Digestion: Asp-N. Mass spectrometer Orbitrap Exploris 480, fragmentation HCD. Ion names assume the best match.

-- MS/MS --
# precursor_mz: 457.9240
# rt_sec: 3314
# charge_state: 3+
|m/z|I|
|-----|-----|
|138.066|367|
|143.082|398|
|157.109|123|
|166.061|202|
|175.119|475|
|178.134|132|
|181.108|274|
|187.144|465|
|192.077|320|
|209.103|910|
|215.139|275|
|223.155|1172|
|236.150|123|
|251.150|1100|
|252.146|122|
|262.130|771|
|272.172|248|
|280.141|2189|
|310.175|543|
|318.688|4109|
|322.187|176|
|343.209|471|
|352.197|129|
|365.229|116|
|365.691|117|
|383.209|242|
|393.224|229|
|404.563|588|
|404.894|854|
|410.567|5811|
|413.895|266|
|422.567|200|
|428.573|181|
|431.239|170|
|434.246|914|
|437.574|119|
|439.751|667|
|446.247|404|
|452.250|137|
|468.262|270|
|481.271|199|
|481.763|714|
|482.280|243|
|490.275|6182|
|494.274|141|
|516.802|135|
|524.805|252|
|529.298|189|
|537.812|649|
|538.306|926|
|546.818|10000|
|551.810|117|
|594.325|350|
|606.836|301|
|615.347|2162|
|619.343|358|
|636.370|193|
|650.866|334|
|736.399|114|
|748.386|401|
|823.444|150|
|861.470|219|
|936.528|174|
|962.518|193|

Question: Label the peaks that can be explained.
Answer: 175.12 is y1; 272.17 is y2; 343.21 is y3; 636.37 is y5; 318.69 is y5²⁺; 383.21 is y6²⁺; 439.75 is y7²⁺; 490.28 is y8²⁺; 546.82 is y9²⁺; 615.35 is y10²⁺; 410.57 is y10³⁺; 650.87 is y11²⁺; 434.25 is y11³⁺; 143.08 is b2; 280.14 is b3; 393.22 is b4; 494.27 is b5; 736.40 is b7; 157.11 is y1-H2O; 482.28 is y4-NH3; 619.34 is y5-NH3; 310.18 is y5-NH3²⁺; 748.39 is y6-NH3; 861.47 is y7-NH3; 431.24 is y7-NH3²⁺; 962.52 is y8-NH3; 481.27 is y8-H2O²⁺; 481.76 is y8-NH3²⁺; 537.81 is y9-H2O²⁺; 538.31 is y9-NH3²⁺; 606.84 is y10-NH3²⁺; 262.13 is b3-H2O; 252.15 is a3; 365.23 is a4; 452.25 is precursor-NH3³⁺; 181.11 is int AH-CO; 187.14 is int LT-CO; 209.10 is int AH; 215.14 is int LT; 223.16 is int HL-CO; 251.15 is int HL; 322.19 is int AHL; 352.20 is int HLT

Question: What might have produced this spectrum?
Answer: AAHLTLEHRAPR [confident, 99%]